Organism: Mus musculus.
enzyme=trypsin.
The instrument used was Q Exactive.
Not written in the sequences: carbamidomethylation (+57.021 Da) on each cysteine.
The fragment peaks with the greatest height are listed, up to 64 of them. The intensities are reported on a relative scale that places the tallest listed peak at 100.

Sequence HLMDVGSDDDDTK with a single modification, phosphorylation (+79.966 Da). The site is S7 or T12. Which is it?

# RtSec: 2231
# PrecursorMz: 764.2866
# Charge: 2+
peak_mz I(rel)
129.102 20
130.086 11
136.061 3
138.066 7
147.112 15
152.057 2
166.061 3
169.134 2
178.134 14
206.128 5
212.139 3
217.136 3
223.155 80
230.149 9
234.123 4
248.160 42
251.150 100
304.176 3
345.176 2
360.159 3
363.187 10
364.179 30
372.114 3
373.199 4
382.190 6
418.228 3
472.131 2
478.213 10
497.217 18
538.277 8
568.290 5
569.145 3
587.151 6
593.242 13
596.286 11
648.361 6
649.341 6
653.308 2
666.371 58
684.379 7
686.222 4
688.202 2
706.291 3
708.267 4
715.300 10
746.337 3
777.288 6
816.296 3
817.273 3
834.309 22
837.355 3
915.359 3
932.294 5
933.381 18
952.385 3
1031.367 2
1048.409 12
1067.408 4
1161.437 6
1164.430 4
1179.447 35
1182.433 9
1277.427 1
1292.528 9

Localization to S7 is in line with y2 at 248.160, y3 at 363.187 and y5 at 593.242; localization to T12 is not. The site of modification is S7; the peptide is HLMDVGS[Phospho]DDDDTK.

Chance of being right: 0.99
Peak identities:
129.102	y1-18
130.086	y1-17
147.112	y1
223.155	a2
230.149	y2-18
248.160	y2
251.150	b2
345.176	y3-18
360.159	LMD internal
363.187	y3
364.179	b3-18
382.190	b3
478.213	y4
497.217	b4
568.290	a5
593.242	y5
596.286	b5
653.308	b6
708.267	y6
715.300	precursor-98^2
777.288	y7-98
834.309	y8-98
837.355	b8-98
932.294	y8
933.381	y9-98
952.385	b9-98
1048.409	y10-98
1067.408	b10-98
1179.447	y11-98
1182.433	b11-98
1277.427	y11
1292.528	y12-98